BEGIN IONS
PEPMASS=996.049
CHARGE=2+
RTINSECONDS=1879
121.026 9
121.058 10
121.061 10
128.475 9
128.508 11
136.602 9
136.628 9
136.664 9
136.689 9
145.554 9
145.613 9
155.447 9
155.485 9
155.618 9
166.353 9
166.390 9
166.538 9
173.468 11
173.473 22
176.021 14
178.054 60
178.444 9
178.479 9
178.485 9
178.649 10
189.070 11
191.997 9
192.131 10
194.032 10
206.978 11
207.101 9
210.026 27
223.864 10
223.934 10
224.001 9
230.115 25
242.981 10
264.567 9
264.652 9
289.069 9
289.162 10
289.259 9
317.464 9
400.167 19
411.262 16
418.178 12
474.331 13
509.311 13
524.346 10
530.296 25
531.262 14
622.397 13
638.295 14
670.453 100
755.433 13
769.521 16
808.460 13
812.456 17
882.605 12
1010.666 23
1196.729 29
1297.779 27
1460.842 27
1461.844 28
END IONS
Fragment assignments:
b2	189.070
b4-H2O	400.167
int. PVTL	411.262
b4	418.178
y4	474.331
int. PVTLI	524.346
b5	531.262
y6	670.453
y7	769.521
y8	882.605
y10	1010.666
y12	1196.729
y13	1297.779
y14	1460.842
y14 M+1	1461.844
Candidates, best first: {"GMTQIYTGEGALVPVTLIK": "99%"}
Modified residues: none
Chemical formula: C90H151N21O27S
Monoisotopic mass: 1990.0809 Da
Explained intensity: 37%
Cleavages seen: 10 of 18
Organism: Kuenenia stuttgartiensis
Specificity: one end was not made by the enzyme

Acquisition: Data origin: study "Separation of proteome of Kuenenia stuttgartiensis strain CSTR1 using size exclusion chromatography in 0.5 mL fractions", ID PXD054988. The sample is from Candidatus Kuenenia stuttgartensis. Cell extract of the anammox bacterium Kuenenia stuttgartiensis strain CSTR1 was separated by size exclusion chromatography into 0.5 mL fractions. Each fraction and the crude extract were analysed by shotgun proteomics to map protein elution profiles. The proteins underwent trypsin digestion. Tandem mass spectra were obtained on Orbitrap Fusion by means of HCD fragmentation.